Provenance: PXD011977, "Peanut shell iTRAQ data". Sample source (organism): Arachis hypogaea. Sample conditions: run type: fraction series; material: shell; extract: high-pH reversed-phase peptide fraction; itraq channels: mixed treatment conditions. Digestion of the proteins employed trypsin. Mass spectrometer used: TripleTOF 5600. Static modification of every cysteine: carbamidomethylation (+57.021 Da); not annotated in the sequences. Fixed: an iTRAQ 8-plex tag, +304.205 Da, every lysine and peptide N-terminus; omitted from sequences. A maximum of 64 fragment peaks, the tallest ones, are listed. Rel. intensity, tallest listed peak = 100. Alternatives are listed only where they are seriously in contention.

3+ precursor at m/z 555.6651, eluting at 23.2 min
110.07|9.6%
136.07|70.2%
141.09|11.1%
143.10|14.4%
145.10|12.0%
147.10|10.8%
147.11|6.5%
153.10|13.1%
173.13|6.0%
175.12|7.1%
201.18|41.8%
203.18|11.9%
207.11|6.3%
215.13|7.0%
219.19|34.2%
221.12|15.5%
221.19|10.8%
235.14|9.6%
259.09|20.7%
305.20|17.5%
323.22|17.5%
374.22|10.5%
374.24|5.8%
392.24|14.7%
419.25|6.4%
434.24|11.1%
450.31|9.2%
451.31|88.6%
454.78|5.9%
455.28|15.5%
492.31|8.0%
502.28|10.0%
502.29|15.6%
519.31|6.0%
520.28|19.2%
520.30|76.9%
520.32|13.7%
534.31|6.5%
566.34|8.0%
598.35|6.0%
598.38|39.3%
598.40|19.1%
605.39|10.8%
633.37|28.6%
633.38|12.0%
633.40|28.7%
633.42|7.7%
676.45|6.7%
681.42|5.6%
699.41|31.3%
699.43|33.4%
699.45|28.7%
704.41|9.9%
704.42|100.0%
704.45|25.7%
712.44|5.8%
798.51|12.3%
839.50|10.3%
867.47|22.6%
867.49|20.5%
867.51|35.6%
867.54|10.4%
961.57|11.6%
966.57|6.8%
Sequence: SQIAYVTFK (prob. 99%)
Theoretical neutral mass: 1663.9759 Da; Intensity explained: 38%; Cleavages seen: 8 of 8; Protein: RRM domain-containing protein (Ahy_Scaffold1g107411, A0A444WVS5); Residues: 43-51; Precursor neutral mass: 1663.973 Da
Matched peaks: {"451.31": "y1", "598.38": "y2", "699.43": "y3", "798.51": "y4", "961.57": "y5", "392.24": "b1", "520.30": "b2", "633.38": "b3", "704.42": "b4", "867.49": "b5", "966.57": "b6", "681.42": "y3-H2O", "502.29": "b2-H2O", "492.31": "a2", "605.39": "a3"}